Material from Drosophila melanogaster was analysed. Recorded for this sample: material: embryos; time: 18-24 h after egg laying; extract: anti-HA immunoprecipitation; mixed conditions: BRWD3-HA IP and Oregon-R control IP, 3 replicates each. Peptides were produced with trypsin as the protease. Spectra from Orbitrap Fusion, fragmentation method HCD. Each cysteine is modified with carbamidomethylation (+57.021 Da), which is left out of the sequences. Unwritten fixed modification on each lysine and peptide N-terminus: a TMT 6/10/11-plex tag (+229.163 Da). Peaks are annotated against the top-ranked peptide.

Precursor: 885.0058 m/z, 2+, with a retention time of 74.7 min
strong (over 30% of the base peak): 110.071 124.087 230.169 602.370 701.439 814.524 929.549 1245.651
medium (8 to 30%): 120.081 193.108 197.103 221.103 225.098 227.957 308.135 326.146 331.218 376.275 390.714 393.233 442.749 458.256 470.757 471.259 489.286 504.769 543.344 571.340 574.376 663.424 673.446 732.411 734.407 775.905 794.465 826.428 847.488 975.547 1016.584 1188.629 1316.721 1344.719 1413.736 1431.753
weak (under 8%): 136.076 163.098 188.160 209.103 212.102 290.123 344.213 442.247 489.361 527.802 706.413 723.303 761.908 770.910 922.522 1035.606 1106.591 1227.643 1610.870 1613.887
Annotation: 376.28: y1 +K; 489.36: y2 +L; 663.42: y4 +SS; 794.47: y5 +M; 922.52: y6 +Q; 1035.61: y7 +L; 344.21: b1 +N; 458.26: b2 +N; 571.34: b3 +L; 734.41: b4 +Y; 847.49: b5 +L; 975.55: b6 +Q; 1106.59: b7 +M; 543.34: a3; 706.41: a4; 136.08: Imm-Y; 230.17: cleaved tag
Best candidate: NNLYLQMSSLK (very high)
Monoisotopic mass: 1767.9959 Da; Error: +0.7 ppm; Share of listed intensity explained: 22%; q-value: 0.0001; Measured neutral mass: 1767.997 Da; Residues the ladder does not order: none